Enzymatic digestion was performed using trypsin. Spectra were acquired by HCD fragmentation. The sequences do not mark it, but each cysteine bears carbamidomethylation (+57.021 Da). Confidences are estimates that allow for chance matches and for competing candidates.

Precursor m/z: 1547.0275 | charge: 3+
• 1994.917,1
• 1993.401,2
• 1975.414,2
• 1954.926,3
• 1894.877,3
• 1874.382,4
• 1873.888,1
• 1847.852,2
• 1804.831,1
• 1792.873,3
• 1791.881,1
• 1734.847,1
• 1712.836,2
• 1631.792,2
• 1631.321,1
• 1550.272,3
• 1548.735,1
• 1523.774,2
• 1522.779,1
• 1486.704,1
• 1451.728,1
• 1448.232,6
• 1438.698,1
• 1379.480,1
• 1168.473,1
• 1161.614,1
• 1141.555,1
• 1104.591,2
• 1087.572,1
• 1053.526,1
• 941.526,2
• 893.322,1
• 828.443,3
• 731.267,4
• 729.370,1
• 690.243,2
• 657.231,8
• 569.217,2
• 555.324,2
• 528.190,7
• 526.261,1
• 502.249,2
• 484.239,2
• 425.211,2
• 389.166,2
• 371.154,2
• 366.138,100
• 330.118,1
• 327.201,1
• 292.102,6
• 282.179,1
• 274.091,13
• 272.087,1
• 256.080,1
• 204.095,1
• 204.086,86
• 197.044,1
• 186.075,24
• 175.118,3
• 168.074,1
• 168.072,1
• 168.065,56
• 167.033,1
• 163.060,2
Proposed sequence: SDSVILNVLYGPDAPTISPLNTSYR, glycosylated (about 1947 Da of glycan, composition uncertain) [probable]
Measured neutral mass: 4638.061 Da
Peak labels:
175.118 → y1
425.211 → y3
526.261 → y4
389.166 → b4
502.249 → b5
729.370 → b7
828.443 → b8
941.526 → b9
1104.591 → b10
1161.614 → b11
272.087 → b3-H2O
371.154 → b4-H2O
484.239 → b5-H2O
1087.572 → b10-NH3
1523.774 → b15-H2O
168.065 → oxonium HexNAc-2H2O
186.075 → oxonium HexNAc-H2O
204.086 → oxonium HexNAc
366.138 → oxonium HexHexNAc
528.190 → oxonium Hex2HexNAc
1141.555 → Y4³⁺
1448.232 → Y1²⁺
327.201 → internal-LNV